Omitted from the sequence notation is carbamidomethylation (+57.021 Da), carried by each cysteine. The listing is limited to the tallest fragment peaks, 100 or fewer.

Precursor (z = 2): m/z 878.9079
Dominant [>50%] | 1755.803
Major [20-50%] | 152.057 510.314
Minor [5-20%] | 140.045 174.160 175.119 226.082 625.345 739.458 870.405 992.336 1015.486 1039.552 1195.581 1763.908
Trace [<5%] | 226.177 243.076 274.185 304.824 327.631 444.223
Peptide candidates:
* (pyro)-QMESGNQNFIDHVVR (0.90)
Modified residues: cyclisation to pyroglutamate on the N-terminus; Calculated mass: 1755.7999 Da; Protein: Leucine Rich Pentatricopeptide Repeat homolog (lrpr-1, A0ACB0XK33); Location: 95-109; Organism: Caenorhabditis elegans; Measured neutral mass: 1755.801 Da
Marked peaks: y1 at 175.119 | y2 at 274.185 | y4 at 510.314 | y5 at 625.345 | b2 at 243.076 | parent-NH3++ at 870.405

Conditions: The sample under study is from Caenorhabditis elegans. Whole-worm lysate pulldown with biotinylated modified RNA baits; TCEP reduction, iodoacetamide alkylation, Lys-C/trypsin digestion, C18 desalting; nano RP-LC (50 cm EASY-Spray C18, 4 h gradient) on Q Exactive, DDA top-15 HCD; MaxQuant, iBAQ. Sample details: material: whole worm lysate, RNA bait pulldown; time: gravid adult; medium: NGM plates with E. coli HB101. Peptides were generated by digestion with trypsin. Measurements were performed with Q Exactive as the instrument. The software merged each recognised isotope cluster into one peak at charge 1.